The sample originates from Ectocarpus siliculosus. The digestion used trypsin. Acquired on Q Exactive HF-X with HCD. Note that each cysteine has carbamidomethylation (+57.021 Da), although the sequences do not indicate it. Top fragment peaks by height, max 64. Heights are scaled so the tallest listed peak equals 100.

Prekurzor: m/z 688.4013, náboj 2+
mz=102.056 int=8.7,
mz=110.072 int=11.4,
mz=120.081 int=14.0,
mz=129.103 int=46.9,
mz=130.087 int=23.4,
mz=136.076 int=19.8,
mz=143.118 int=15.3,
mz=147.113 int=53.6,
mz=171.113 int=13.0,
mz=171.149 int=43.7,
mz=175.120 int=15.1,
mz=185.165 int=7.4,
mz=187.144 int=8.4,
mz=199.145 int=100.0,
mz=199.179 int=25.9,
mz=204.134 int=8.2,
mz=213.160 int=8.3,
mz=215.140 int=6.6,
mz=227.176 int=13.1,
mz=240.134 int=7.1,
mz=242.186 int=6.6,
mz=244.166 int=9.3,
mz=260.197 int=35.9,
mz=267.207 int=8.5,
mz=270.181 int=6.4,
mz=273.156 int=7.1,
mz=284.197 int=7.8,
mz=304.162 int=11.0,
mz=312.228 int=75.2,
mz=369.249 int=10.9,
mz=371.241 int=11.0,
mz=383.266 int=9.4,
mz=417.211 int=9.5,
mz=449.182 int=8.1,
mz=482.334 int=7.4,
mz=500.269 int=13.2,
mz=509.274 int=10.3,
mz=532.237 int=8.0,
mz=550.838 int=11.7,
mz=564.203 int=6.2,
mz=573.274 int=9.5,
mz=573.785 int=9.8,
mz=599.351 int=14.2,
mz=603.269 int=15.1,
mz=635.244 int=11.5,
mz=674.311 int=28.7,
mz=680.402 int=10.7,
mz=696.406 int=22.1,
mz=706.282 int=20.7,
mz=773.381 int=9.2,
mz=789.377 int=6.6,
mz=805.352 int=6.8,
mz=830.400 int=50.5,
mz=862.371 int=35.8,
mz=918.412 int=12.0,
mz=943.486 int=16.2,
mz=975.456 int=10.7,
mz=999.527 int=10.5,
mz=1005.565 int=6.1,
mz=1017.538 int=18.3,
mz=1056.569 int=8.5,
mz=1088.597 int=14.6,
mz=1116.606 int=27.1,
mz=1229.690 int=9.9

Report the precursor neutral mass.
1374.788 Da, found by subtracting 1.00728 from the m/z and multiplying the difference by 2.

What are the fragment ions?
147.113 [y(1) +K] | 260.197 [y(2) +I] | 680.402 [y(6)] | 1005.565 [y(9) +PLD] | 215.140 [b(2) +TL] | 371.241 [b(3) +R] | 696.406 [b(6) +PLD] | 1017.538 [b(9) +YGT] | 509.274 [b(9)++] | 1116.606 [b(10) +V] | 1229.690 [b(11) +I] | 129.103 [y(1)-H2O] | 130.087 [y(1)-NH3] | 242.186 [y(2)-H2O] | 999.527 [b(9)-H2O] | 500.269 [b(9)-H2O++] | 187.144 [a(2)] | 136.076 [immonium Y]

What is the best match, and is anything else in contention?
1. TLRPLDYGTVIK [0.99]

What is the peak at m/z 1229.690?
The peak at m/z 1229.690 belongs to b(11), i.e. the first 11 residues (TLRPLDYGTVI), charge 1+.

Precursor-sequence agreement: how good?
The theoretical value, m/z 688.4008, yields a relative error of +0.7 ppm.